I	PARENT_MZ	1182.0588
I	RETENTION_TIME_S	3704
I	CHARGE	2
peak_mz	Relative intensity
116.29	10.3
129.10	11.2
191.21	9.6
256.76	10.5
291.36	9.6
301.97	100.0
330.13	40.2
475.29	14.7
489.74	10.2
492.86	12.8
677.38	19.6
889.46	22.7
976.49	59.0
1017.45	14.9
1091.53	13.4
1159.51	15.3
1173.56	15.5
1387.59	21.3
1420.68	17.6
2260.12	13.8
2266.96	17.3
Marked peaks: {"y4": 475.29, "y6": 677.38, "y8": 889.46, "y9": 976.49, "y10": 1091.53, "y13": 1420.68, "b3": 330.13, "b11": 1159.51, "y1-H2O": 129.10}
Sequences that fit: {"DDVLGEEGKTDIDSPDTTNTIK": "90%"}
Modified residues: none; Formula: C97H159N25O43; Calculated monoisotopic mass: 2362.1024 Da; Mass error: +0.3 ppm; Matched intensity: 46%; Bonds covered: 8 of 21; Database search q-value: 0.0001; Observed mass: 2362.103 Da; Residues whose order the peaks leave open: D1-V3, L4-K9, T10-D11, P15-D16, N19-K22

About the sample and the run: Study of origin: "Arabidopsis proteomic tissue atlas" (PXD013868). The biological source of the sample is Arabidopsis thaliana. Conditions of this sample: strain: Columbia-0; genotype: wild type. The protein sample was treated with trypsin for digestion. Fragmentation: HCD; instrument: Q Exactive HF.